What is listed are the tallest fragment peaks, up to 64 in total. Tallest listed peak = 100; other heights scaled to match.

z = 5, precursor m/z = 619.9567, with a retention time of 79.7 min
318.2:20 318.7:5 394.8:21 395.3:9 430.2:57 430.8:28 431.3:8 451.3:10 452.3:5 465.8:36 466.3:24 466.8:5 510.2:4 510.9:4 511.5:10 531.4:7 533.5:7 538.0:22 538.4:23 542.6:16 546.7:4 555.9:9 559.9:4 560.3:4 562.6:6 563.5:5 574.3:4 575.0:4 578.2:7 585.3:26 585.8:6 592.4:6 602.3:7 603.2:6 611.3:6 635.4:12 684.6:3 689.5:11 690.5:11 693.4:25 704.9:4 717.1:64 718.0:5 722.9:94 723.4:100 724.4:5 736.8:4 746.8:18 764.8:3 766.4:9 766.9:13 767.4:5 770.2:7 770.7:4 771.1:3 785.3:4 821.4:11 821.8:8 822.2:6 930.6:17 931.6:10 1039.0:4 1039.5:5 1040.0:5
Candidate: [+304.2071]-GVIDVAAPGGDK[+304.2071]FQIPADTPSK[+304.2071], confident, 99%
Formula: C121[13C]21H230N28[15N]6O41; Precursor error: -0.4 ppm; Intensity explained: 39%; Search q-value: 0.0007; Source protein: Secreted subtilisin-like protease (KY5_1731, A0A291Q4X0); Species: Streptomyces formicae
Annotation: 318.2: y3++; 394.8: b5++; 430.2: b6++; 451.3: y1; 465.8: b7++; 538.4: y2; 574.3: b3; 635.4: y3; 689.5: b4; 690.5: y14+++; 722.9: y15+++; 746.8: y16+++; 930.6: b7; 931.6: b7 iso1

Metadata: This sample is of Streptomyces formicae origin. The sample: material: whole-cell biomass; medium: SFM agar; time: 5 days growth. Enzyme used for proteolysis: trypsin. The mass spectrometer used was Orbitrap Eclipse, with CID as the fragmentation method. Fragment m/z values are accurate only to about 0.5.